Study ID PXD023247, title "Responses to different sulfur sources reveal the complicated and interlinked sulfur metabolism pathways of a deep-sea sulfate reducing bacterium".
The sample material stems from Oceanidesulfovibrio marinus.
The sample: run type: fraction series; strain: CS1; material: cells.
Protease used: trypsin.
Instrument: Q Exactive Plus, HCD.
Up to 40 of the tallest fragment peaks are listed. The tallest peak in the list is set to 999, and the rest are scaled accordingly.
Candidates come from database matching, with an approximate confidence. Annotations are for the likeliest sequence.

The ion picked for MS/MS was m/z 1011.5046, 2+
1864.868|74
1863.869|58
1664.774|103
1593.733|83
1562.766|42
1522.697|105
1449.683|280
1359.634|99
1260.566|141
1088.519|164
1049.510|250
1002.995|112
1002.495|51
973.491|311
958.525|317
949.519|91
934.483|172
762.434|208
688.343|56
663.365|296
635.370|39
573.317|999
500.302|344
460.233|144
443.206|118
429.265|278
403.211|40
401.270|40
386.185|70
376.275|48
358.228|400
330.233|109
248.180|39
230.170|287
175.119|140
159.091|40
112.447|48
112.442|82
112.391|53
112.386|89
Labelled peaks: 573.317 = y5; 358.228 = b1; 500.302 = b3; 973.491 = y8; 663.365 = b4; 230.170 = tag ion; 1449.683 = b11; 429.265 = b2; 1049.510 = b8; 762.434 = b5; 934.483 = b7; 1088.519 = y9; 460.233 = y4; 1260.566 = y11; 175.119 = y1; 443.206 = y4-NH3; 1002.995 = p-NH3++; 330.233 = a1; 1522.697 = y13; 1664.774 = y15; 1359.634 = y12; 1593.733 = y14; 386.185 = y3-NH3; 688.343 = y6; 1002.495 = p-H2O++; 1562.766 = b12; 401.270 = a2; 159.091 = imm W; 403.211 = y3; 635.370 = a4
Likeliest peptide: (tmt)-QAAYVGDDWVDIGPMR, 99%
Modified residues: a TMT 6/10/11-plex tag on the N-terminus
Chemical formula: C87[13C]4H137N22[15N]O27S
Calculated monoisotopic mass: 2020.9880 Da
Error: +3.3 ppm
Share of listed intensity explained: 86%
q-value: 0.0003
Precursor neutral mass: 2020.995 Da
Cleavage: one end was not made by the enzyme